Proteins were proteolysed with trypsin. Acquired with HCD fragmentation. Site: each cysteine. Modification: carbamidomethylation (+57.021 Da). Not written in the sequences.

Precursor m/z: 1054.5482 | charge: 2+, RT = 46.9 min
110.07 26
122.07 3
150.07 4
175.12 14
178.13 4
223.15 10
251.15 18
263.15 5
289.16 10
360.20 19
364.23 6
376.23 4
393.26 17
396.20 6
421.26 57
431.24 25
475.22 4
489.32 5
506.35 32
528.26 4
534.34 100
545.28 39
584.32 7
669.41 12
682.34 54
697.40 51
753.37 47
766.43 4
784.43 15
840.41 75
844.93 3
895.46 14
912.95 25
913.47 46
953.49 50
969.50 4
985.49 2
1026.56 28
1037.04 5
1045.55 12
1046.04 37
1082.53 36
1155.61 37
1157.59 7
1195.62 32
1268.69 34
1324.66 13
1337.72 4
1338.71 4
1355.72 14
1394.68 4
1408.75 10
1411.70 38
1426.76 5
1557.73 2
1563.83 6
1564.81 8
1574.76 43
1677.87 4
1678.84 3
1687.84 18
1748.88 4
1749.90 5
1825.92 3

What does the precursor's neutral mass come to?
That works out to 2107.082 Da: (m/z − 1.00728) × 2.

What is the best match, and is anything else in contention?
- GLIHLYSELELSAHNAANR: 99%

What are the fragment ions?
110.07,immonium H
175.12,y1
223.15,internal IH-CO
251.15,internal IH
289.16,y2
360.20,y3
364.23,internal LIH
393.26,a4
421.26,b4
431.24,y4
506.35,a5
528.26,y5-NH3
534.34,b5
545.28,y5
669.41,a6
682.34,y6
697.40,b6
753.37,y7
766.43,b7-H2O
784.43,b7
840.41,y8
895.46,b8-H2O
912.95,y16 2+
953.49,y9
969.50,y17 2+
1026.56,b9
1045.55,prec-H2O 2+
1046.04,prec-NH3 2+
1082.53,y10
1155.61,b10
1195.62,y11
1268.69,b11
1324.66,y12
1337.72,b12-H2O
1338.71,b12-H2O isotope
1355.72,b12
1408.75,b13-H2O
1411.70,y13
1426.76,b13
1557.73,y14-NH3
1563.83,b14
1574.76,y14
1677.87,b15
1687.84,y15
1748.88,b16
1749.90,b16 isotope

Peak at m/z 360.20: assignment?
The ion at m/z 360.20 is y3, corresponding to the last 3 residues (ANR), charge 1+.

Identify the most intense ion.
The ion b5 gives the peak at m/z 534.34; it corresponds to the first 5 residues (GLIHL), charge 1+.